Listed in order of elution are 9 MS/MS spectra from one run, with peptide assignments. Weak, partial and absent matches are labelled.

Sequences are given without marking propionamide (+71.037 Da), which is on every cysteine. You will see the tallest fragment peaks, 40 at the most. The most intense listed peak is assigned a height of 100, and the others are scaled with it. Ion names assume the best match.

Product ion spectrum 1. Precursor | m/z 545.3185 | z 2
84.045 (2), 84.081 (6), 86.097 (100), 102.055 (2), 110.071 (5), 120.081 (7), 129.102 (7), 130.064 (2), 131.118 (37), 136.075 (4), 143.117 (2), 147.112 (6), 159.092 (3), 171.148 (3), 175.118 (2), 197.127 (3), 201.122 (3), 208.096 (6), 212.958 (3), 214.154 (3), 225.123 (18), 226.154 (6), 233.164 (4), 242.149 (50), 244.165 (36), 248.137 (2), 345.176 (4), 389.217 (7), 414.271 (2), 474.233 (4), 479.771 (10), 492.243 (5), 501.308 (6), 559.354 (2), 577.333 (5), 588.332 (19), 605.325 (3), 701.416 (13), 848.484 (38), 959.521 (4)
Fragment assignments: 84.05 [imm. Q-NH3]; 84.08 [imm. K-NH3]; 86.10 [imm. L/I]; 120.08 [imm. F]; 129.10 [y1-H2O]; 147.11 [y1]; 201.12 [internal IS]; 214.15 [a2]; 225.12 [b2-NH3]; 226.15 [y2-H2O]; 242.15 [b2]; 244.17 [y2]; 345.18 [internal ISSG]; 389.22 [b3]; 414.27 [y4]; 479.77 [y9-H2O²⁺]; 501.31 [y5]; 588.33 [y6]; 701.42 [y7]; 848.48 [y8]; 959.52 [y9-NH3]
Peptide: LQFISSGLPK [99%]

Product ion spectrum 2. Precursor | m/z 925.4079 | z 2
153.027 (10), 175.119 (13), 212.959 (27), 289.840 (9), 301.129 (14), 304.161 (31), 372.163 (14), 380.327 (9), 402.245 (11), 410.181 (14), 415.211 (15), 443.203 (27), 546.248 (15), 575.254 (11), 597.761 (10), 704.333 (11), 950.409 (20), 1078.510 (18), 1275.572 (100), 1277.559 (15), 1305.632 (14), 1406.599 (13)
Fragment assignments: 175.12 [y1]; 301.13 [b3]; 304.16 [y2]; 372.16 [b4]; 415.21 [a5]; 443.20 [b5]; 950.41 [y8]; 1275.57 [y11]; 1406.60 [y12]
Peptide: GGWAAMPEVSTDDLDER as its M+1 isotope [90%]

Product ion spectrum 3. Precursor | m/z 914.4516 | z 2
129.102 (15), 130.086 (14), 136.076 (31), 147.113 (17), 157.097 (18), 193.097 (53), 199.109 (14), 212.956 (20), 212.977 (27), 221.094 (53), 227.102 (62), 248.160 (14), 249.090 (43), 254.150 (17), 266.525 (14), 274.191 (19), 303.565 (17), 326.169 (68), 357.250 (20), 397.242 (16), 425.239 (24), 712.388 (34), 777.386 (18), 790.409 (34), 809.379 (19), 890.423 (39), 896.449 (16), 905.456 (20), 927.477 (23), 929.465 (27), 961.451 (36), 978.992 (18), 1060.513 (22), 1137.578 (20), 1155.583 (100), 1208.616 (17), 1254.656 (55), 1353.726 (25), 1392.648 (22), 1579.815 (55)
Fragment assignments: 129.10 [y1-H2O]; 130.09 [y1-NH3]; 136.08 [imm. Y]; 147.11 [y1]; 199.11 [internal TP]; 221.09 [a2]; 227.10 [internal PE]; 248.16 [y2]; 249.09 [b2]; 326.17 [internal PEV]; 425.24 [internal PEVV]; 712.39 [y6]; 790.41 [y14²⁺]; 905.46 [precursor-H2O²⁺]; 1137.58 [y10-H2O]; 1155.58 [y10]; 1254.66 [y11]; 1353.73 [y12]; 1579.82 [y14]
Peptide: M[Oxidation]TPEVVSEQVTSYLTK [90%]

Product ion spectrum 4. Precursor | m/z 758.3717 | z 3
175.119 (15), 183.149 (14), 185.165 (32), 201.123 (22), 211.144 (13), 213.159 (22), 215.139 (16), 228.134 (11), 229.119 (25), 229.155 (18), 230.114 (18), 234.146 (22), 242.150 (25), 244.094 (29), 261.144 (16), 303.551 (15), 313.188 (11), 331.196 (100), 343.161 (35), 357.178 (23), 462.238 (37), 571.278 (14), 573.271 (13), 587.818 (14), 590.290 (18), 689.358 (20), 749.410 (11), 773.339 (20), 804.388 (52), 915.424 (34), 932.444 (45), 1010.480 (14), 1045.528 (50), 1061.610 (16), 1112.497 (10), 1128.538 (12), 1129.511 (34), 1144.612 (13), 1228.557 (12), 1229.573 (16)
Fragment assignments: 185.17 [a2]; 201.12 [internal DL-CO]; 213.16 [b2]; 228.13 [internal QV]; 229.12 [internal DL]; 234.15 [y2]; 242.15 [internal LQ]; 244.09 [internal EN]; 313.19 [y3-H2O]; 331.20 [y3]; 343.16 [internal DQV]; 357.18 [internal LEN]; 462.24 [y4]; 571.28 [b5]; 573.27 [y5-NH3]; 590.29 [y5]; 689.36 [y6]; 773.34 [b7]; 804.39 [y7]; 915.42 [y8-NH3]; 932.44 [y8]; 1045.53 [y9]; 1129.51 [b10]; 1144.61 [y10]; 1228.56 [b11]
Peptide: VLENN[Deamidated]SDLDQVLQDVQMPSK [55%] or VLEN[Deamidated]NSDLDQVLQDVQMPSK [40%]

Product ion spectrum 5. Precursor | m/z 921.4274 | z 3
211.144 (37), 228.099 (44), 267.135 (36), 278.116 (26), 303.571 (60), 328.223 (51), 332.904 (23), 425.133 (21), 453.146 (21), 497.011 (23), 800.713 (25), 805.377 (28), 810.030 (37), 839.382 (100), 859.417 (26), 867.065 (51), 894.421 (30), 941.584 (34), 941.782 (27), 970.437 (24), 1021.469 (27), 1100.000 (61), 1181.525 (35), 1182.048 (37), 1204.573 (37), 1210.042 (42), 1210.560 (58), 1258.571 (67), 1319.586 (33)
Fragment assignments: 228.10 [b3-H2O]; 805.38 [y7]; 839.38 [y23³⁺]; 970.44 [y17²⁺]; 1100.00 [y20²⁺]; 1181.53 [y21²⁺]; 1204.57 [y11]; 1210.04 [y22²⁺]; 1258.57 [y23²⁺]; 1319.59 [y12]
Peptide: GSTPGYSATEDTFKDTANLVREDSEA as its M+1 isotope [90%]

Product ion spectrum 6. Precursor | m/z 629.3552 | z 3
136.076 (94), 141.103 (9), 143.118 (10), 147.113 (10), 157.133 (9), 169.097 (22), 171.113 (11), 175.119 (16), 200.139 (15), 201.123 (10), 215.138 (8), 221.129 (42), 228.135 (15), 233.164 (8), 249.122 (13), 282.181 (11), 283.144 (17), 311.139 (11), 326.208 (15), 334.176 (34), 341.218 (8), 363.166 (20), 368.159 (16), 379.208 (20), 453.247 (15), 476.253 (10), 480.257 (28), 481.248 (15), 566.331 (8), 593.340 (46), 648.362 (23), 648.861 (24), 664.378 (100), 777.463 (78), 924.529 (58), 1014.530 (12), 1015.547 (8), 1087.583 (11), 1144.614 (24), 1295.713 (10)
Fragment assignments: 147.11 [y1]; 221.13 [a2]; 249.12 [b2]; 363.17 [b3]; 476.25 [b4]; 648.36 [y12²⁺]; 648.86 [y12²⁺ isotope]; 1014.53 [y9]; 1295.71 [y12]
Peptide: TFNLIPAIGLNVHSM[Oxidation]LK as its M+2 isotope [70%]

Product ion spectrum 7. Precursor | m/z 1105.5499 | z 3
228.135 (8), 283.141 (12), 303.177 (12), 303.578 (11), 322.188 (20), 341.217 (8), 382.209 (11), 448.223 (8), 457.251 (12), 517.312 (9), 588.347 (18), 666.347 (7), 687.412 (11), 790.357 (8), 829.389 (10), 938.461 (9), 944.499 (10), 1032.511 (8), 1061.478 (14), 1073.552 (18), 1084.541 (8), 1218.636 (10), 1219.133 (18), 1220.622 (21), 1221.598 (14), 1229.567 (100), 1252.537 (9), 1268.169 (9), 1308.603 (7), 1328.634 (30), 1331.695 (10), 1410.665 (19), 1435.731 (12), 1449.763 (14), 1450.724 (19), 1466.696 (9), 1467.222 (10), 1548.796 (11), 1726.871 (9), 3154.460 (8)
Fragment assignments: 303.18 [y2]; 517.31 [y4]; 588.35 [y5]; 687.41 [y6]; 944.50 [y8]; 1073.55 [y9]; 1220.62 [y10]; 1548.80 [y13]
Peptide: LASTESILQEATSSM[Oxidation]SLVTQFEQEVATLQR as its M+1 isotope [50%] or LASTESILQEATSSM[Oxidation]SLVTQ[Deamidated]FEQEVATLQR [20%] or LASTESILQ[Deamidated]EATSSM[Oxidation]SLVTQFEQEVATLQR [15%]

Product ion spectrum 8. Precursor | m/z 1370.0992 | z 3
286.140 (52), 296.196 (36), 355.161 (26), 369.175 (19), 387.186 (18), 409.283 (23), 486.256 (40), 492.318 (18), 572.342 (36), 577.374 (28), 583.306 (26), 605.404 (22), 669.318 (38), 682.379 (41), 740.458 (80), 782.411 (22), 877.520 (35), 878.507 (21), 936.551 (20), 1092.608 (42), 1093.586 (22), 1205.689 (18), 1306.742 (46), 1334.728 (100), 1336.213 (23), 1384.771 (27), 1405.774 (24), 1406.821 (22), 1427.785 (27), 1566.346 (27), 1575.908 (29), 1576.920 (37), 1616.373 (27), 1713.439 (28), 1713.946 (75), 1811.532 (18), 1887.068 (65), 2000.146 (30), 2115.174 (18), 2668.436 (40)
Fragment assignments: 286.14 [b3]; 296.20 [internal VPV]; 387.19 [internal ADLS]; 409.28 [internal PVVL]; 486.26 [b5]; 492.32 [internal PVPVV]; 572.34 [internal PVVLY]; 583.31 [b6]; 605.40 [internal PVPVVL]; 682.38 [b7]; 740.46 [y7]; 877.52 [y8]; 878.51 [b9]; 1092.61 [y10]; 1205.69 [y11]; 1306.74 [y12]; 1334.73 [y26²⁺]; 1427.79 [y28²⁺]; 1575.91 [y15]; 1576.92 [y15 isotope]; 1713.44 [y33²⁺]; 1713.95 [y33²⁺ isotope]; 1811.53 [y35²⁺]; 1887.07 [y18]; 2000.15 [y19]; 2115.17 [y20]; 2668.44 [y26]
Peptide: VADLSPVPVVLYSVPANTGLDLPVDAVVTLSQHPNIVGIK as its M+1 isotope [90%]

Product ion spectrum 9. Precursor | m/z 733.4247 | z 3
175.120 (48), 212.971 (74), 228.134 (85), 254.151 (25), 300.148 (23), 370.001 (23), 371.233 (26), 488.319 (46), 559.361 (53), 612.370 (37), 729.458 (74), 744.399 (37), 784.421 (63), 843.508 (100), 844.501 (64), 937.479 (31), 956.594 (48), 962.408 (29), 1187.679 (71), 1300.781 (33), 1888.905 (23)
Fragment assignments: 175.12 [y1]; 228.13 [b2]; 371.23 [internal ILGS]; 488.32 [y4]; 559.36 [y5]; 612.37 [b6]; 729.46 [y7]; 784.42 [b8]; 843.51 [y8]; 956.59 [y9]; 1187.68 [y12]; 1300.78 [y13]
Peptide: VQVTAIGDILGSSINGLASLIR as its M+1 isotope [99%]

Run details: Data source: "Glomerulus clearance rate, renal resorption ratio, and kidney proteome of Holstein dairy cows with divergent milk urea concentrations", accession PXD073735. Origin (species): Bos taurus. Experimental condition: strain: German Holstein; material: kidney cortex and medulla; medium: total mixed ration, 15% crude protein. The sample was digested using trypsin. The mass spectrometer used for acquisition was Q Exactive HF.